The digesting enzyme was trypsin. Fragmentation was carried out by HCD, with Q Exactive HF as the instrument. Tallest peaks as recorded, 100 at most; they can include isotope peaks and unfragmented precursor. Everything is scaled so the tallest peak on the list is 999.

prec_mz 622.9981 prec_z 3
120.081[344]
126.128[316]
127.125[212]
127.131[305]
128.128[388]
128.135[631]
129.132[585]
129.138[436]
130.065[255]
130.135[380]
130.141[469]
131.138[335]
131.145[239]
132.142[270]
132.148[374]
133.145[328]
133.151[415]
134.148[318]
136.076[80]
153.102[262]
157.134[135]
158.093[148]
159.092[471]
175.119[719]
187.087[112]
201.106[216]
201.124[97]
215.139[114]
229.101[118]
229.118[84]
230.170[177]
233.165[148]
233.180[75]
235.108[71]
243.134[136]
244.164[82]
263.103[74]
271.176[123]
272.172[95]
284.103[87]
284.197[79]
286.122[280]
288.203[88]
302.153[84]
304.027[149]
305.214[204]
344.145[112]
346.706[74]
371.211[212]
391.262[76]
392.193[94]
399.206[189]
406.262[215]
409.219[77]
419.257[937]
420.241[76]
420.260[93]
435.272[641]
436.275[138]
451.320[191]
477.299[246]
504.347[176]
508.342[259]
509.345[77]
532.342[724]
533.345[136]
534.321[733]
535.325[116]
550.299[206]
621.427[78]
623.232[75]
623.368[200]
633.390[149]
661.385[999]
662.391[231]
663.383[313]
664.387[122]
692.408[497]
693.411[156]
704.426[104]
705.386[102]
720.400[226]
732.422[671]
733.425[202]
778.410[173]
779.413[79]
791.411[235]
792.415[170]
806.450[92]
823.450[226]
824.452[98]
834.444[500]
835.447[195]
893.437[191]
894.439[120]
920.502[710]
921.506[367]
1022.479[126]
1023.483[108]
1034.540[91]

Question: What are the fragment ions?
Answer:
175.119	y1 +R
288.203	y2 +L
435.272	y3 +F
550.299	y4 +D
663.383	y5 +L
778.410	y6 +D
893.437	y7 +D
1022.479	y8 +E
419.257	b1 +[+304.2071]-N
532.342	b2 +L
661.385	b3 +E
732.422	b4 +A
158.093	y1-NH3
271.176	y2-NH3
391.262	a1
504.347	a2
633.390	a3
704.426	a4
201.124	internal DL-CO
215.139	internal LE-CO
229.118	internal DL
235.108	internal DF-CO
243.134	internal LE
263.103	internal DF
344.145	internal DDL
120.081	immonium F
305.214	tag ion
126.128	reporter
127.125	reporter
127.131	reporter
128.128	reporter
128.135	reporter
129.132	reporter
129.138	reporter
130.135	reporter
130.141	reporter
131.138	reporter
131.145	reporter
132.142	reporter
132.148	reporter
133.145	reporter
133.151	reporter
134.148	reporter
420.260	b1 M+1
436.275	y3 M+1
533.345	b2 M+1
662.391	b3 M+1
664.387	y5 M+1
733.425	b4 M+1
779.413	y6 M+1
894.439	y7 M+1
1023.483	y8 M+1

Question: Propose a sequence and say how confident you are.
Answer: [+304.2071]-NLEALEDDLDFLR (confidence 99%)

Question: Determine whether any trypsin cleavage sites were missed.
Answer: Zero missed sites.